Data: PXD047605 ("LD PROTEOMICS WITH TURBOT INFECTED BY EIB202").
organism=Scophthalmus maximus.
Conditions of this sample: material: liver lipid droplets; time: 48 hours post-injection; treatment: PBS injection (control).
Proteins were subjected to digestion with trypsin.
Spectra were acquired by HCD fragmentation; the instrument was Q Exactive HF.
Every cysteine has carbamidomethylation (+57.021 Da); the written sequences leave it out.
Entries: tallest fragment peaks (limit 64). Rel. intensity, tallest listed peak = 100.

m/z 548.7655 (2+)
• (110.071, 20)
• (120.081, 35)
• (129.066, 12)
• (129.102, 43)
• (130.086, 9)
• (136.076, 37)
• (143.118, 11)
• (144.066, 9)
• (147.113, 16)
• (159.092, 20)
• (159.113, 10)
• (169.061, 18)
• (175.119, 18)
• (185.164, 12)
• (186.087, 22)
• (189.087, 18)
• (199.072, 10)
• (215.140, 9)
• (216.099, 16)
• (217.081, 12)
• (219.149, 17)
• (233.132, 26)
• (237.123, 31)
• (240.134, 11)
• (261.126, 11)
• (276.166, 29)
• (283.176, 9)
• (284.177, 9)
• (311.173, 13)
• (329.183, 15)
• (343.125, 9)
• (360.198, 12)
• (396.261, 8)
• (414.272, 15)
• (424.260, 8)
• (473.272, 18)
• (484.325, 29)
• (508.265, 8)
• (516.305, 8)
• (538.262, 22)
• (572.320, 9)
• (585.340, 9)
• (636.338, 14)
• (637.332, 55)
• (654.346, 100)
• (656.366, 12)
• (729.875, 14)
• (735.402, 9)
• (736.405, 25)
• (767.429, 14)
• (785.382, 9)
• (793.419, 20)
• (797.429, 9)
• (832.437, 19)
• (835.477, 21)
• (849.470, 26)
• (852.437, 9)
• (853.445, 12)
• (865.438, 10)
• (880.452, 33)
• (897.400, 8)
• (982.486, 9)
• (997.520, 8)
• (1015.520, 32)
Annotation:
175.119	y1
276.166	y2
538.262	y4
637.332	y5
736.405	y6
793.419	y7
880.452	y8
217.081	b2
199.072	b2-H2O
343.125	b4-H2O
189.087	a2
120.081	F immonium
ID: DTSGVVFDTR
Probability: 99%
Molecular formula: C46H73N13O18; Error: -2.9 ppm; Explained intensity: 25%; Bond coverage: 7 of 9; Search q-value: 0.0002; Precursor neutral mass: 1095.516 Da; Residues the ladder does not order: D1-T2, F7-D8
Probably co-isolated: GGTLLPPEPSK [z=2] - y1 147.113, b3 216.099, b4 329.183, y6 654.346, y7 767.429